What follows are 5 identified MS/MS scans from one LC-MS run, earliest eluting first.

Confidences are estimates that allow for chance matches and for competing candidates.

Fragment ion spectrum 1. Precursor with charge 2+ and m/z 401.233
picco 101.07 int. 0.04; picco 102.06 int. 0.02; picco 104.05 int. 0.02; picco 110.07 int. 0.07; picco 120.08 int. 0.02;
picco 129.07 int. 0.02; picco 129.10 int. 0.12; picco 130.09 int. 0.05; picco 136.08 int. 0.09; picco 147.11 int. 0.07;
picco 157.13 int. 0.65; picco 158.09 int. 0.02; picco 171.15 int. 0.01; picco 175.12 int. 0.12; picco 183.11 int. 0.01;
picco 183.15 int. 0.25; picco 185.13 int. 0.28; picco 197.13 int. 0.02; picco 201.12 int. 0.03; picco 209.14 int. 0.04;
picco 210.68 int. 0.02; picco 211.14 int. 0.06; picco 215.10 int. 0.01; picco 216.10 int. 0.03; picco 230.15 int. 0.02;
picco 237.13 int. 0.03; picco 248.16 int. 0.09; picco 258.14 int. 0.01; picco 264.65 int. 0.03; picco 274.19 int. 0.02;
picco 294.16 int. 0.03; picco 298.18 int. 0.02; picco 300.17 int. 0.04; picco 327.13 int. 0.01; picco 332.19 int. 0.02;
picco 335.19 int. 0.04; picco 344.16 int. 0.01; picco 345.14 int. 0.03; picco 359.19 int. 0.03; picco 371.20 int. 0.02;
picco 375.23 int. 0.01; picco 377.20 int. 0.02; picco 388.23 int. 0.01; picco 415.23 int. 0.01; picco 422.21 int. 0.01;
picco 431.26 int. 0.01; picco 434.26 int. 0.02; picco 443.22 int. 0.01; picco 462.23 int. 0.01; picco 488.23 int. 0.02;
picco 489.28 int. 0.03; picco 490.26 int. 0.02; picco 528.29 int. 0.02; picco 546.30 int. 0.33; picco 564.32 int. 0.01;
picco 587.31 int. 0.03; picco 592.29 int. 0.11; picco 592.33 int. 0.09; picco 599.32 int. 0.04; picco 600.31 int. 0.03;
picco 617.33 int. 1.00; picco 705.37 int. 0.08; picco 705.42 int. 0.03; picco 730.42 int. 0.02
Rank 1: ALAGTNVR
Certainty: 0.99
Competing matches: none close
Elemental formula: C33H60N12O11; From protein: Kynurenine--oxoglutarate transaminase 3-like (LOC116293035, A0A6P8HMP6); Order taken from the database: none
Explained peaks: int. AG-CO (101.07), int. AG (129.07), a(2) (157.13), y(1)-NH3 (158.09), y(1) (175.12), b(2) (185.13), int. TN (216.10), y(5)-H2O++ (264.65), y(2) (274.19), y(6)-H2O++ (300.17), int. AGTN (344.16), y(3)-NH3 (371.20), y(3) (388.23), y(4) (489.28), y(5) (546.30), y(6)-H2O (599.32), y(6)-NH3 (600.31), y(6) (617.33), y(7) (730.42)

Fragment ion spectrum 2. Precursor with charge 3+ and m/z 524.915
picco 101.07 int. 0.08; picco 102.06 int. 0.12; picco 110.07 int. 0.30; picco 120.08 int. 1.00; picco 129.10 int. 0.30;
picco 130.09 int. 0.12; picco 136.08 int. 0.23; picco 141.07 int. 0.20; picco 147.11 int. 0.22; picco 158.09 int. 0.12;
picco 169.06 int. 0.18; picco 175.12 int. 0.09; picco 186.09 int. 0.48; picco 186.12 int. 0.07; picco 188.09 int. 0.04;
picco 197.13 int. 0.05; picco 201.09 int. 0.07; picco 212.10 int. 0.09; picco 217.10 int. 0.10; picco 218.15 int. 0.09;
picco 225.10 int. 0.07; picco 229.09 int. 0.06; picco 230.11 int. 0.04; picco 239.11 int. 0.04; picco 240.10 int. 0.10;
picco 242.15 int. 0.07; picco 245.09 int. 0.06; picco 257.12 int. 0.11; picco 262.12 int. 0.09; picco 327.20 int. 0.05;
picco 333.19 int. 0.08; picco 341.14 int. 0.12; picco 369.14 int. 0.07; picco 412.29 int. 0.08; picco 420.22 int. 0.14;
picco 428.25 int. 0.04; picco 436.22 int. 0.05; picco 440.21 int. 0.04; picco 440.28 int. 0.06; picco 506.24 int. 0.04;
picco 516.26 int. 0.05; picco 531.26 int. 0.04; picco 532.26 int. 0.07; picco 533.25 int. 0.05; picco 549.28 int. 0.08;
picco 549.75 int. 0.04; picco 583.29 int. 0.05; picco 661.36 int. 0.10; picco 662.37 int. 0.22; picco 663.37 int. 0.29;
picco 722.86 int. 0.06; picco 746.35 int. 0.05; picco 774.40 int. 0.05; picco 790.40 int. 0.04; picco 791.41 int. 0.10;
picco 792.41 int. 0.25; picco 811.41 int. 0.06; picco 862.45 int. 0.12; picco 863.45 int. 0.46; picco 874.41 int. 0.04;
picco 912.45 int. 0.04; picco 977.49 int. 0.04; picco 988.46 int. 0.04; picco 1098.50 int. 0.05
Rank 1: FNNVSHQYFAM(ox)AK
Certainty: 0.99
Competing matches: none close
Elemental formula: C71H101N19O20S; From protein: Uncharacterized protein LOC116287357 (LOC116287357, A0A6P8H0D8); Order taken from the database: F1-N2, N3-V4, A10-M11
Explained peaks: immonium Q (101.07), immonium H (110.07), immonium F (120.08), y(1)-H2O (129.10), y(1)-NH3 (130.09), immonium Y (136.08), y(1) (147.11), y(2) (218.15), b(2)-NH3 (245.09), b(2) (262.12), y(4) (436.22), y(8)++ (506.24), y(9)++ (549.75), y(5) (583.29), y(6) (746.35), y(7) (874.41), y(9) (1098.50)
Another precursor seems to contribute: ANAELQSWK (2+, m/z 523.77): b(2) (186.09), b(3) (257.12), y(2) (333.19), y(3) (420.22), y(5) (661.36), y(6) (790.40)

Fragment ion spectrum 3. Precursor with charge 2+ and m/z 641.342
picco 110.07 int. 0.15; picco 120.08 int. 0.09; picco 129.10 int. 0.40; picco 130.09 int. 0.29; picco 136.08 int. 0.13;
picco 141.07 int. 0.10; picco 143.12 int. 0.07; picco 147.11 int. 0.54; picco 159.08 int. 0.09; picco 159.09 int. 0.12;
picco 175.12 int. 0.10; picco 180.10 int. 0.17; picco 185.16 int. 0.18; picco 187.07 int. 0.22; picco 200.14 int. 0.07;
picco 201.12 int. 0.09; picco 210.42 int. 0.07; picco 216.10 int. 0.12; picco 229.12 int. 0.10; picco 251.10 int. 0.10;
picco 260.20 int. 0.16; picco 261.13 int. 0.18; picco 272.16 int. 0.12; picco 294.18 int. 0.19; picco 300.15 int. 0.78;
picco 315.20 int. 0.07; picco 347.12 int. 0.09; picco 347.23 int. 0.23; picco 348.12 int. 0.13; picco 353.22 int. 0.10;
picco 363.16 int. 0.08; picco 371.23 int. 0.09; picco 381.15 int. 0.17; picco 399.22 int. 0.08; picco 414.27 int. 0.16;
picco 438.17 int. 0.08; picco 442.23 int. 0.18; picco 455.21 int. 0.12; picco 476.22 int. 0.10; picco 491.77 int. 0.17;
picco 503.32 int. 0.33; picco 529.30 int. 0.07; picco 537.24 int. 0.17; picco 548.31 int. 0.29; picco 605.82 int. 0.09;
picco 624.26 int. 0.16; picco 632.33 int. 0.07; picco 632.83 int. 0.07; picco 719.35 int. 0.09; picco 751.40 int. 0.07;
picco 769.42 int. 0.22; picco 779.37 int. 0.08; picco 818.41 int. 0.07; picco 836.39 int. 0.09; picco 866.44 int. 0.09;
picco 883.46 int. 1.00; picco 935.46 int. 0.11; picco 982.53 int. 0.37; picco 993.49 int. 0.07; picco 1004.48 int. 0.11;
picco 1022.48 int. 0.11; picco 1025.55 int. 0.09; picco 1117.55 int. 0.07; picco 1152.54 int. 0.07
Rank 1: ADLVNEHGVSIK
Certainty: 0.99
Competing matches: none close
Elemental formula: C55H92N16O19; From protein: Hemicentin-1-like (LOC116296164, A0A6P8I5H0); Order taken from the database: E6-H7
Explained peaks: immonium H (110.07), y(1)-H2O (129.10), y(1)-NH3 (130.09), y(1) (147.11), a(2) (159.08), b(2) (187.07), int. SI (201.12), int. DL (229.12), y(2) (260.20), a(3) (272.16), b(3) (300.15), y(3) (347.23), a(4) (371.23), int. NEH (381.15), b(4) (399.22), int. NEHG (438.17), y(8)++ (442.23), y(9)++ (491.77), y(5) (503.32), y(10)++ (548.31), y(11)++ (605.82), precursor-H2O++ (632.33), precursor-NH3++ (632.83), y(7)-H2O (751.40), y(7) (769.42), b(7) (779.37), b(8) (836.39), y(8)-NH3 (866.44), y(8) (883.46), b(9) (935.46), y(9) (982.53), b(10)-H2O (1004.48), b(10) (1022.48), b(11)-H2O (1117.55)

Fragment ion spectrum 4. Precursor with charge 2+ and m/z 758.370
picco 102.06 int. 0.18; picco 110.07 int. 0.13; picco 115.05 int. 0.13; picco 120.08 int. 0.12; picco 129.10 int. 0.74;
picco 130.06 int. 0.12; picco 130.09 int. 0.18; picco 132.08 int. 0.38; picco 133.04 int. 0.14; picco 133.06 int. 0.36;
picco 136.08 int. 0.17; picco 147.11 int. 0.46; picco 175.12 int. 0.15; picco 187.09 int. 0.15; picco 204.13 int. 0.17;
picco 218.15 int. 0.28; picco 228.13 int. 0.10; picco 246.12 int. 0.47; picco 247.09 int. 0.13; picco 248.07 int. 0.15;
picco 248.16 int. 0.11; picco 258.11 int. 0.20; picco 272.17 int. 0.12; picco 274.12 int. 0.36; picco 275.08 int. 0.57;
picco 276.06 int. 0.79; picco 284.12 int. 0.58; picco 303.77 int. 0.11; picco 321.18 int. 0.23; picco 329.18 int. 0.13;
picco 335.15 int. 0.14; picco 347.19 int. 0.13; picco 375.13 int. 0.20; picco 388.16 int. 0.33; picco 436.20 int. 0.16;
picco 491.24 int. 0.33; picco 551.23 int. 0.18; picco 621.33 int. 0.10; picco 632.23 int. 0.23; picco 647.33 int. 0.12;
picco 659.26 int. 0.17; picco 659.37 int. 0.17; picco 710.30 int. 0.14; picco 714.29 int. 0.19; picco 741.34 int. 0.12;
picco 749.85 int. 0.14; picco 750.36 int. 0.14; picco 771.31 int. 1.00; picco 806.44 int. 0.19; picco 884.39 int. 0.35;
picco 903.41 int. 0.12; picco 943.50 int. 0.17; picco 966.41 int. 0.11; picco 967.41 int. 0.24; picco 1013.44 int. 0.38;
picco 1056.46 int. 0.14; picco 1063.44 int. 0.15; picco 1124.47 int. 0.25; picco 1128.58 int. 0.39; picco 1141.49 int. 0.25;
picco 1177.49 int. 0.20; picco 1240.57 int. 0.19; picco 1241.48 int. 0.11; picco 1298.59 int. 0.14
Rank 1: NC(cam)IGQHFAQIEAK
Certainty: 0.99
Competing matches: none close
Elemental formula: C65H102N20O20S; From protein: Cholesterol 24-hydroxylase (LOC116291041, A0A6P8HMZ7); Order taken from the database: N1-C2, G4-Q5, A8-Q9
Explained peaks: immonium E (102.06), immonium H (110.07), immonium F (120.08), y(1)-H2O (129.10), y(1)-NH3 (130.09), immonium C(cam) (133.04), y(1) (147.11), y(2) (218.15), a(2) (247.09), b(2) (275.08), y(3)-H2O (329.18), y(3) (347.19), b(3) (388.16), y(11)++ (621.33), y(6) (659.37), b(6) (710.30), precursor-NH3++ (749.85), precursor-NH3++ M+1 (750.36), y(7) (806.44), y(8) (943.50), b(9) (1056.46), y(10) (1128.58), b(11) (1298.59)

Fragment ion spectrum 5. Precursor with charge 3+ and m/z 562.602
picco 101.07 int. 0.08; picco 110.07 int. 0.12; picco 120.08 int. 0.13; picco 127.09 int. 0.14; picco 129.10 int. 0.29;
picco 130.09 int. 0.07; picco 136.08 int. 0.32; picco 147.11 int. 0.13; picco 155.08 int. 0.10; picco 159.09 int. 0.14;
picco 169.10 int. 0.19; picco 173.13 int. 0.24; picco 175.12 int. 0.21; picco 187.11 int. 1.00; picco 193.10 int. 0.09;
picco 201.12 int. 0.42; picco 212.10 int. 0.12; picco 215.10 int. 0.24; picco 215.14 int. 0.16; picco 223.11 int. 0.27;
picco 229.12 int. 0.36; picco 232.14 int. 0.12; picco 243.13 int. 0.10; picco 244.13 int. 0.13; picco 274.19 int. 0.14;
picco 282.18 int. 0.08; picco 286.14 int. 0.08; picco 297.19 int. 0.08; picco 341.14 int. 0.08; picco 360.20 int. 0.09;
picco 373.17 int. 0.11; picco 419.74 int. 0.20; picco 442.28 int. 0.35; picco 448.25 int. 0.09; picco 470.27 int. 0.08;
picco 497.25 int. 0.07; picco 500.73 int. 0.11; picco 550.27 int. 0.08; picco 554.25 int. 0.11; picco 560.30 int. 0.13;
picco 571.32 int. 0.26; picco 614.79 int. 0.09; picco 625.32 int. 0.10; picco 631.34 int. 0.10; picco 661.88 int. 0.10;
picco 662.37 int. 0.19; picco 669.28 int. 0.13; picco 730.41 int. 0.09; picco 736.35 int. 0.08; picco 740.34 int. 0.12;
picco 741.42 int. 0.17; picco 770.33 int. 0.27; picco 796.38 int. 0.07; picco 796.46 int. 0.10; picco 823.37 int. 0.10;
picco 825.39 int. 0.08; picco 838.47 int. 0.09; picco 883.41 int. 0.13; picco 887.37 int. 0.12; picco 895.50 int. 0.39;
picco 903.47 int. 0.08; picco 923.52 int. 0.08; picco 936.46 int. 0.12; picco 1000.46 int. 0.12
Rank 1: DVSGVEVLM(ox)DQHQGR
Certainty: 0.99
Competing matches: none close
Elemental formula: C68H112N22O26S; From protein: Spectrin beta chain (LOC116290061, A0A6P8HCV3); Order taken from the database: D1-V2, S3-V5
Explained peaks: immonium Q (101.07), immonium H (110.07), y(1) (175.12), a(2) (187.11), b(2) (215.10), y(2) (232.14), int. VSG (244.13), b(4)-H2O (341.14), y(3) (360.20), int. SGVE (373.17), y(4) (497.25), y(8)++ (500.73), y(9)++ (550.27), y(10)++ (614.79), y(5) (625.32), y(13)++ (736.35), y(6) (740.34), y(7)-CH4SO (823.37), y(7) (887.37), y(8)-CH4SO (936.46), y(8) (1000.46)
Another precursor seems to contribute: VEGPGIEPGIR (2+, m/z 562.31): b(2) (229.12), b(3) (286.14), y(4) (442.28), y(5) (571.32), y(7) (741.42), y(8) (838.47), y(9) (895.50)

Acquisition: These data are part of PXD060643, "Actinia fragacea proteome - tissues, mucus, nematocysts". Species of origin: Actinia fragacea. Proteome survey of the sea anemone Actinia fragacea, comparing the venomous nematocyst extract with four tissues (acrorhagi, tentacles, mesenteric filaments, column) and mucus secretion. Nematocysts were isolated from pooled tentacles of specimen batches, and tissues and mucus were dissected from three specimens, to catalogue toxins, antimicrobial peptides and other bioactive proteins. Recorded for this sample: material: nematocysts; extract: SDT buffer protein extract, trypsin digest. Digest: trypsin. For these measurements the instrument was Q Exactive HF.